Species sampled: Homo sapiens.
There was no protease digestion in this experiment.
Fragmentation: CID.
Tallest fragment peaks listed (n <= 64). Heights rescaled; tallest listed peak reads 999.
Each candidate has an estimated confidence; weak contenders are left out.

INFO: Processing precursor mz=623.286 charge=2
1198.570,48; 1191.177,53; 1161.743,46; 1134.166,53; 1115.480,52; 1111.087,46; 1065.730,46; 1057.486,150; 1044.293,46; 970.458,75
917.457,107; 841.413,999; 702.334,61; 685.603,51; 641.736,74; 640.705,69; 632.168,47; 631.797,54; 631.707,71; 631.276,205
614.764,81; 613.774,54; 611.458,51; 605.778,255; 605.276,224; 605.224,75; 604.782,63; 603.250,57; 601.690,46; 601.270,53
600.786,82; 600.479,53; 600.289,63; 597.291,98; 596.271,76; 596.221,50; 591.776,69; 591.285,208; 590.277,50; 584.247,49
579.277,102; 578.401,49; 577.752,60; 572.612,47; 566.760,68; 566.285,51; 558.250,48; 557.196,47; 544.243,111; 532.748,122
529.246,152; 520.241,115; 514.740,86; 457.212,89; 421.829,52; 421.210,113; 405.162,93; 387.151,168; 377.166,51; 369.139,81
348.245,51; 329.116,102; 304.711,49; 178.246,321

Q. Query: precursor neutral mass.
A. 1244.557 Da, obtained as 2 × (m/z − 1.00728).

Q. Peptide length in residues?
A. The peptide is 11 residues long.

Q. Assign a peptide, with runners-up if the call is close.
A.
  STSEPLSSKM(+15.99)Y (high, 99%)

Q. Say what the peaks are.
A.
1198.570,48 none; 1191.177,53 none; 1161.743,46 none; 1134.166,53 none; 1115.480,52 none; 1111.087,46 none; 1065.730,46 none; 1057.486,150 y9; 1044.293,46 none; 970.458,75 y8
917.457,107 b9; 841.413,999 y7; 702.334,61 b7; 685.603,51 none; 641.736,74 none; 640.705,69 none; 632.168,47 none; 631.797,54 none; 631.707,71 none; 631.276,205 y5
614.764,81 none; 613.774,54 none; 611.458,51 none; 605.778,255 none; 605.276,224 none; 605.224,75 none; 604.782,63 none; 603.250,57 none; 601.690,46 none; 601.270,53 none
600.786,82 none; 600.479,53 none; 600.289,63 none; 597.291,98 b6-H2O; 596.271,76 none; 596.221,50 none; 591.776,69 none; 591.285,208 p-CH4SO 2+; 590.277,50 none; 584.247,49 none
579.277,102 none; 578.401,49 none; 577.752,60 none; 572.612,47 none; 566.760,68 none; 566.285,51 none; 558.250,48 none; 557.196,47 none; 544.243,111 y4; 532.748,122 b10 2+
529.246,152 y9 2+; 520.241,115 y9-H2O 2+; 514.740,86 none; 457.212,89 y3; 421.829,52 none; 421.210,113 y7 2+; 405.162,93 b4; 387.151,168 b4-H2O; 377.166,51 a4; 369.139,81 none
348.245,51 none; 329.116,102 y2; 304.711,49 none; 178.246,321 none

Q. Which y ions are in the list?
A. y2, y3, y4, y5, y7, y8 and y9.